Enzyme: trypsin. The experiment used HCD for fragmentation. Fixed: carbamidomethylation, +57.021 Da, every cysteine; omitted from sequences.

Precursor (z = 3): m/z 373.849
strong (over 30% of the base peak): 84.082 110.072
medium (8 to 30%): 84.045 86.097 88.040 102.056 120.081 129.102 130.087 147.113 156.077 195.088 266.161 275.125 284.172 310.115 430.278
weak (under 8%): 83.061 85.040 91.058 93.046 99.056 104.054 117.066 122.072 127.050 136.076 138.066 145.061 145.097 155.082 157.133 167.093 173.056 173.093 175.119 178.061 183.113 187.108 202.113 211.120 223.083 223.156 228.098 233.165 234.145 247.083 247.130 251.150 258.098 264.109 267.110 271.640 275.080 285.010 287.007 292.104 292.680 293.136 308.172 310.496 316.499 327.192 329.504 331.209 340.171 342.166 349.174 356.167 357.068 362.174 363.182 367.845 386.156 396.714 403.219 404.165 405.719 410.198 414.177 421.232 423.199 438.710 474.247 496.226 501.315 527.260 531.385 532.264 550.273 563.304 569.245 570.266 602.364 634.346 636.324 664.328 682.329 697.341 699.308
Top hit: DGHLFEHHK (high)
Chemical formula: C50H70N16O14; Monoisotopic mass: 1118.5257 Da; Share of listed intensity explained: 71%; Backbone bonds with an ion: 7 of 8; Observed mass: 1118.525 Da
Ions assigned:
110.072: Imm-H
84.082: Imm-K-NH3
120.081: Imm-F
86.097: Imm-L/I
88.040: a1
310.115: b3
129.102: y1-H2O
195.088: int. GH
102.056: Imm-E
275.125: int. HH
84.045: Imm-E-H2O
130.087: y1-NH3
147.113: y1
284.172: y2
266.161: y2-H2O
145.061: a2
423.199: b4
292.104: b3-H2O
223.156: int. HL-CO
421.232: y3
251.150: int. HL
316.499: y7+++
167.093: int. GH-CO
308.172: int. GHL
697.341: y5
570.266: b5
367.845: precursor-H2O+++
699.308: b6
414.177: int. FEH
550.273: y4
532.264: y4-H2O
527.260: int. HLFE
386.156: int. EHH-H2O
404.165: int. EHH
405.719: y6++
247.130: int. HH-CO
267.110: int. EH
211.120: y3++
349.174: y5++
173.056: b2
396.714: y6-H2O++
474.247: y7++
403.219: y3-H2O
340.171: y5-H2O++